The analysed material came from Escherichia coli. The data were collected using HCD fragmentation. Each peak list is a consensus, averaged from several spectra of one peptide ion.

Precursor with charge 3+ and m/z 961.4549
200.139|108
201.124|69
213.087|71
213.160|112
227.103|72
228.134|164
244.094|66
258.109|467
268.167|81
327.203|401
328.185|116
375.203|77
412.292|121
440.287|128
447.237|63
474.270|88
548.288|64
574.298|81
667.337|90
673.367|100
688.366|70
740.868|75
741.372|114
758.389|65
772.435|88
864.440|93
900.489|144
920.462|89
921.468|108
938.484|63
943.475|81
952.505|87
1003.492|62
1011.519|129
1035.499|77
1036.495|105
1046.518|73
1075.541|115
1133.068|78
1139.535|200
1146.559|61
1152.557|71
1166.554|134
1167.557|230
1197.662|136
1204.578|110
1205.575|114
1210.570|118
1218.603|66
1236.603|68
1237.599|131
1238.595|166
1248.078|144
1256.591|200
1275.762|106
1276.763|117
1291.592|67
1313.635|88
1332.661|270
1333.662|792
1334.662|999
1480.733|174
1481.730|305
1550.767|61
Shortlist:
1. DAALSC[Carbamidomethyl]DQFFVNHRWLGGM[Oxidation]LTNWK | probable, 90%
Mods: carbamidomethylation on C6 and oxidation on M19
Elemental formula: C129H188N36O36S2
Theoretical neutral mass: 2881.3428 Da
Bonds covered: 8 of 23
Protein: Small ribosomal subunit protein uS2 (rpsB, P0A7V0)
Protein positions: 82-105
Organism: Escherichia coli
Order not fixed by the main ion series: D1-A3, S5-C6, V11-L20, N22-K24
Matched peaks: 447.237: y3, 548.288: y4, 864.440: y14++, 1011.519: y16++, 1075.541: y17++, 1133.068: y18++, 1256.591: y20++, 258.109: b3, 1218.603: b21++, 1204.578: y10-NH3, 1248.078: y20-NH3++, 1205.575: y10-NH3 isotope